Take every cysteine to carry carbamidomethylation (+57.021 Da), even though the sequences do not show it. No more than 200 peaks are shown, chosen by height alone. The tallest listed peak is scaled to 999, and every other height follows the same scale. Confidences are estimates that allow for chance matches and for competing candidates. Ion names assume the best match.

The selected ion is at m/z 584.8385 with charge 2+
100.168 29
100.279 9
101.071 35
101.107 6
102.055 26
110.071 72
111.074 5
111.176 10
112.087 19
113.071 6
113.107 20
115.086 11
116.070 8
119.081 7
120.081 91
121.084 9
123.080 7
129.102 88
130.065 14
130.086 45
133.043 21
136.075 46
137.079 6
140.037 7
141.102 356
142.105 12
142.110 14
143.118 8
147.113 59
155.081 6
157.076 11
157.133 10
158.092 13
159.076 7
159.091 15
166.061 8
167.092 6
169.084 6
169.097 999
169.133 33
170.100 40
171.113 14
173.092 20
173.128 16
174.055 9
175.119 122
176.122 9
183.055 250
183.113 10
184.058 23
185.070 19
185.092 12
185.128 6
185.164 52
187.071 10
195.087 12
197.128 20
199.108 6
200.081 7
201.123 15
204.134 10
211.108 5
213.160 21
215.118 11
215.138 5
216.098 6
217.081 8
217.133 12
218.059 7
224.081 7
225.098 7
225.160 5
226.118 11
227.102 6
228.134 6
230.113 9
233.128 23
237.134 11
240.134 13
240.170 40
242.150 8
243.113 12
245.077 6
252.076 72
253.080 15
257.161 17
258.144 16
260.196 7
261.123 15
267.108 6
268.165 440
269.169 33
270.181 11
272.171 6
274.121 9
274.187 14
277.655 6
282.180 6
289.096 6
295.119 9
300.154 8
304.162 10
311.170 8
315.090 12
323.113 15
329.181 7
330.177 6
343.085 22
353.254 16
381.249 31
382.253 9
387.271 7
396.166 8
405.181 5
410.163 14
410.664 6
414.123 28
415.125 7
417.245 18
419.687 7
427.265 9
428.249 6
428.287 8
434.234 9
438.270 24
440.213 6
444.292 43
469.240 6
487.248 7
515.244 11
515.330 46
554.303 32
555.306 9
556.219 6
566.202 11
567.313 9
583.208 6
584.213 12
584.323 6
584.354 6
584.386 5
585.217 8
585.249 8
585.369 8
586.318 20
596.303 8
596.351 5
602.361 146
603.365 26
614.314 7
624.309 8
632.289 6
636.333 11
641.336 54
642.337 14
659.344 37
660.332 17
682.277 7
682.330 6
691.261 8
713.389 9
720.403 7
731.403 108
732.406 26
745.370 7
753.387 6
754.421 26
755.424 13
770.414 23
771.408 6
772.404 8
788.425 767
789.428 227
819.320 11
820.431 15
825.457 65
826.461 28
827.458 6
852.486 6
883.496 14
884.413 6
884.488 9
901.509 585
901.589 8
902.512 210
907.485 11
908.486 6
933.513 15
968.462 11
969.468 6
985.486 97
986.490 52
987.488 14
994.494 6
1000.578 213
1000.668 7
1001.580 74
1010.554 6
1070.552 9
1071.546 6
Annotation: {"175.12": "y1", "274.19": "y2", "387.27": "y3", "444.29": "y4", "515.33": "y5", "602.36": "y6", "731.40": "y7", "788.43": "y8", "901.51": "y9", "1000.58": "y10", "169.10": "b2", "268.17": "b3", "381.25": "b4", "438.27": "b5", "567.31": "b6", "158.09": "y1-NH3", "257.16": "y2-NH3", "427.27": "y4-NH3", "713.39": "y7-H2O", "770.41": "y8-H2O", "883.50": "y9-H2O", "884.49": "y9-NH3", "636.33": "b7-H2O", "141.10": "a2", "240.17": "a3", "353.25": "a4", "143.12": "internal AV-CO", "159.08": "internal SA", "171.11": "internal AV", "185.16": "internal VL-CO", "187.07": "internal GE", "213.16": "internal VL", "216.10": "internal SAG", "217.08": "internal ES", "242.15": "internal AGL", "270.18": "internal VLG", "300.15": "internal LGE", "329.18": "internal SAGL", "102.06": "E immonium", "112.09": "R-NH3 immonium", "142.11": "a2 iso1", "170.10": "b2 iso1", "176.12": "y1 iso1", "269.17": "b3 iso1", "382.25": "b4 iso1", "603.37": "y6 iso1", "732.41": "y7 iso1", "789.43": "y8 iso1", "902.51": "y9 iso1", "1001.58": "y10 iso1"}
Candidate: (+26)-AAVLGESAGLVR
Match confidence: 0.85
Mods: an acetaldehyde adduct on the N-terminus
Monoisotopic mass: 1167.6612 Da
Bonds covered: 10 of 11
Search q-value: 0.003
Protein: Inter-alpha-trypsin inhibitor heavy chain H1 (Itih1, Q61702)
Position in protein: 123-134
Protein's organism: Mus musculus
Measured neutral mass: 1167.662 Da
Order not shown by the fragments: A1-A2

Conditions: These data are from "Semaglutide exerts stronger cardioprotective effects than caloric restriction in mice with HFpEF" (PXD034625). The sample originates from Mus musculus. Recorded for this sample: material: blood plasma. The digestion used trypsin. Fragmentation: HCD.